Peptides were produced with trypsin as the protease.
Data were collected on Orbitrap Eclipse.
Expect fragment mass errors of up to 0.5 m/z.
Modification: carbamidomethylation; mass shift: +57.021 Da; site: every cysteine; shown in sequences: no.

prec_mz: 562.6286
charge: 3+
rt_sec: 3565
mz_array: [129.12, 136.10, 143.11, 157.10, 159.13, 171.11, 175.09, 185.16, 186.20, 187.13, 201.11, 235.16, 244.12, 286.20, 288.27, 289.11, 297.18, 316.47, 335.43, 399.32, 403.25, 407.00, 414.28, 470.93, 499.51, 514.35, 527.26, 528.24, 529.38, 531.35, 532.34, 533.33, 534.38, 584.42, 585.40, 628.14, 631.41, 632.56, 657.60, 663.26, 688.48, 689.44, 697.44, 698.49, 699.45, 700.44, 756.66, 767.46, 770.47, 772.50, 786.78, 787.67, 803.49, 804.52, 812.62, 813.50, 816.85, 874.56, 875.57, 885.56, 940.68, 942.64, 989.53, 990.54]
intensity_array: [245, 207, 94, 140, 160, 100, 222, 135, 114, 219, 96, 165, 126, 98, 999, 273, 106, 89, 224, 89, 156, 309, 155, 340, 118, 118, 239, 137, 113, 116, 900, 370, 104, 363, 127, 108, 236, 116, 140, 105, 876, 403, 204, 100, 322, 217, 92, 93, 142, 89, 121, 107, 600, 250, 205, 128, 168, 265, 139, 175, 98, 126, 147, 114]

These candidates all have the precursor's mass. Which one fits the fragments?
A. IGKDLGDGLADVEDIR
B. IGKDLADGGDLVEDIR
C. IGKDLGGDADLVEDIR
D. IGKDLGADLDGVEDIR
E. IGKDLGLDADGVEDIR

E, IGKDLGLDADGVEDIR. The b and y ion matches total 16 for A, 15 for B, 15 for C, 18 for D and 22 for E.

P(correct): 99%
Interpreted peaks: 143.11 [a2], 171.11 [b2], 175.09 [y1], 288.27 [y2], 316.47 [y5 2+], 403.25 [y3], 407.00 [b8 2+], 414.28 [b4], 514.35 [y4-H2O], 532.34 [y4], 533.33 [y4 iso1], 584.42 [b6], 585.40 [b6 iso1], 631.41 [y5], 632.56 [y5 iso1], 688.48 [y6], 689.44 [y6 iso1], 697.44 [b7], 698.49 [b7 iso1], 756.66 [b15 2+], 803.49 [y7], 804.52 [y7 iso1], 874.56 [y8], 875.57 [y8 iso1], 989.53 [y9], 990.54 [y9 iso1]